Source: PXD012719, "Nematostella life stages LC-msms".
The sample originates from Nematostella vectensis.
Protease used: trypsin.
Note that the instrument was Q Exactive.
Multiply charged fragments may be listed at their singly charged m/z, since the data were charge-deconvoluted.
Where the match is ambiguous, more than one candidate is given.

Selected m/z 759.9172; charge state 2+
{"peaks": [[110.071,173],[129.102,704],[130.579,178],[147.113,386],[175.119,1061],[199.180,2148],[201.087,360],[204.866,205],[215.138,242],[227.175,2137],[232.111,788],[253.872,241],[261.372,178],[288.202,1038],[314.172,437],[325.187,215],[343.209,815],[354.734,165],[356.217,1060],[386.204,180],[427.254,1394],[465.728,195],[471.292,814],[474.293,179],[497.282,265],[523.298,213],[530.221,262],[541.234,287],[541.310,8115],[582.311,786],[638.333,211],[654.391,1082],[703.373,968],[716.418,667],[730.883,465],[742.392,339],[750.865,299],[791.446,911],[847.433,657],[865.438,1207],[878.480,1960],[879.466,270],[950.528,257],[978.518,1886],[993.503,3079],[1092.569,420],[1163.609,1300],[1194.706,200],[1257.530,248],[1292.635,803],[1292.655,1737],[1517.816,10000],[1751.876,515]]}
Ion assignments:
175.119	y1
343.209	y3
541.310	y5
654.391	y6
791.446	y7
878.480	y8
993.503	y9
1092.569	y10
1163.609	y11
582.311	y11++
1292.655	y12
703.373	y13++
227.175	b2
356.217	b3
427.254	b4
865.438	b8
978.518	b9
523.298	y5-H2O
847.433	b8-H2O
199.180	a2
950.528	a9
201.087	EA internal
314.172	LEA internal
110.071	immonium H
Call: LLEAVDSHIPTPAR, near certain, 99%
Mods: none; Error: -0.2 ppm; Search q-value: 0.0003; Protein: Elongation factor Tu (NEMVEDRAFT_v1g229673, A7S8T2); Protein's organism: Nematostella vectensis; Measured neutral mass: 1517.820 Da